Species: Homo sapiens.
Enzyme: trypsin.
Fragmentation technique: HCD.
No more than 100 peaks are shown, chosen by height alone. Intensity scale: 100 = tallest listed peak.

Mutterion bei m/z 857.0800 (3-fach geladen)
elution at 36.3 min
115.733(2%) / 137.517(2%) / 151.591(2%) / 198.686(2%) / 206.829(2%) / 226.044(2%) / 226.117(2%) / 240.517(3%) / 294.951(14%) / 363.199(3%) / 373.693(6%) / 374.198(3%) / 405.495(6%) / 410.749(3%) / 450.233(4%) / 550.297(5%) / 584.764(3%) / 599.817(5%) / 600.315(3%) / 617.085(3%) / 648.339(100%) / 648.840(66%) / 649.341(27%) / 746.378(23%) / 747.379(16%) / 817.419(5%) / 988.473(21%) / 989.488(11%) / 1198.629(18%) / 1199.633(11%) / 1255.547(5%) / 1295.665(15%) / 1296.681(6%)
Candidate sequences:
1) EASLGTQEQNQSPPLGNAPQASTSR isolated at M+1: fairly confident, 90%
Molecular formula: C104H170N34O42
Protein: KN motif and ankyrin repeat domain-containing protein 4 (KANK4, Q5T7N3)
Location: 98-122
Protein's organism: Homo sapiens
Order not shown by the fragments: E1-S12, P14-L15, G16-N17, P19-A21, T23-R25
Peak labels:
226.117 → PQ internal
363.199 → y3
373.693 → y7++
374.198 → y7++ M+1
450.233 → y4
550.297 → PPLGNA internal
599.817 → y12++
600.315 → y12++ M+1
648.339 → y13++
648.840 → y13++ M+1
649.341 → y13++ M+2
746.378 → y7
747.379 → y7 M+1
817.419 → y8
988.473 → y10
1198.629 → y12
1199.633 → y12 M+1
1255.547 → b12-H2O
1295.665 → y13